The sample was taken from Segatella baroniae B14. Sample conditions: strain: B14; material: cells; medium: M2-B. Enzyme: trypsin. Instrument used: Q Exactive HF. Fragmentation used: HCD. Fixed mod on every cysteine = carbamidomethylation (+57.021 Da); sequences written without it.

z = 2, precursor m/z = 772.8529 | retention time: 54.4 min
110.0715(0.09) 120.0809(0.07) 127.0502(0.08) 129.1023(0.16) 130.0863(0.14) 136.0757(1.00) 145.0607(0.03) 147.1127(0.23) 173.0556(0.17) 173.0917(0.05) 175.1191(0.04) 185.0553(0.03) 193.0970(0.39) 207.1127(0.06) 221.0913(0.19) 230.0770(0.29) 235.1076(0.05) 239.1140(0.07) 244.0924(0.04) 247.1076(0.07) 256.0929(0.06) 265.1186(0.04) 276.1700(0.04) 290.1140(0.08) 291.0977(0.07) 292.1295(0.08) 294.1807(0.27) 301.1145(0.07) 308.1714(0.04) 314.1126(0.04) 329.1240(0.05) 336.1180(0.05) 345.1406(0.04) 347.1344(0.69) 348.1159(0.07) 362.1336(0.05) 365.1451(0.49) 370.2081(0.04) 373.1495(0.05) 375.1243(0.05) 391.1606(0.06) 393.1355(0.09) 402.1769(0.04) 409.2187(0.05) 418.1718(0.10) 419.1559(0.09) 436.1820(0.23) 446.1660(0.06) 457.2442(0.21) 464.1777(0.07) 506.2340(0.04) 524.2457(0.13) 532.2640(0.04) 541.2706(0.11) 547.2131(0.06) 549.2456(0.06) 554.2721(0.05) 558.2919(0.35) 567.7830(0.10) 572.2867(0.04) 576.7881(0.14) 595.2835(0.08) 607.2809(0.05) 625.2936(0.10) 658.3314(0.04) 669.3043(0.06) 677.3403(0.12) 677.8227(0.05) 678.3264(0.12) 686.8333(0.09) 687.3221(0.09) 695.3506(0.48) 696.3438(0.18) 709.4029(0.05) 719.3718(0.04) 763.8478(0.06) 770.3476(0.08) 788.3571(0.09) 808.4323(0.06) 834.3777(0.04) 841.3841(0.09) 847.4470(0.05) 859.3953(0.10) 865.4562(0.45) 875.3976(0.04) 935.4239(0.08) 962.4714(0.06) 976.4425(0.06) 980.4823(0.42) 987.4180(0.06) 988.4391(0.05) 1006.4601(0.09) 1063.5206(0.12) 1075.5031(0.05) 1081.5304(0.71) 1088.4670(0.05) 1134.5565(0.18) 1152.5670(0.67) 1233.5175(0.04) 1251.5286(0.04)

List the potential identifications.
GDGYATDGIHTYFK
Match confidence: 0.99

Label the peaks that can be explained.
- y1, 147.1127
- y2, 294.1807
- y3, 457.2442
- y4, 558.2919
- y5, 695.3506
- y6, 808.4323
- y7, 865.4562
- y8, 980.4823
- y9, 1081.5304
- y9++, 541.2706
- y10, 1152.5670
- y10++, 576.7881
- y12++, 686.8333
- b2, 173.0556
- b3, 230.0770
- b5, 464.1777
- b10, 987.4180
- b11, 1088.4670
- b12, 1251.5286
- y1-H2O, 129.1023
- y1-NH3, 130.0863
- y2-H2O, 276.1700
- y5-H2O, 677.3403
- y5-NH3, 678.3264
- y7-H2O, 847.4470
- y8-H2O, 962.4714
- y9-H2O, 1063.5206
- y9-H2O++, 532.2640
- y10-H2O, 1134.5565
- y10-H2O++, 567.7830
- y12-H2O++, 677.8227
- b5-H2O, 446.1660
- b6-H2O, 547.2131
- b12-H2O, 1233.5175
- a2, 145.0607
- a5, 436.1820
- p-H2O++, 763.8478
- internal AT, 173.0917
- internal GY-CO, 193.0970
- internal YA-CO, 207.1127
- internal GY, 221.0913
- internal YA, 235.1076
- internal HT, 239.1140
- internal TY-H2O, 247.1076
- internal TY, 265.1186
- internal GYA, 292.1295
- internal GIH, 308.1714
- internal DGY, 336.1180
- internal ATDG, 345.1406
- internal HTY, 402.1769
- internal GIHT, 409.2187
- internal HTYF, 549.2456
- H immonium, 110.0715
- F immonium, 120.0809
- Y immonium, 136.0757

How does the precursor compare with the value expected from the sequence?
The calculated m/z is 772.8544, so the error is -2.0 ppm.

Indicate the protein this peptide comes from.
Hydrolase of alpha-beta family (PBR_0987, D8DXD9), residues 315 to 328.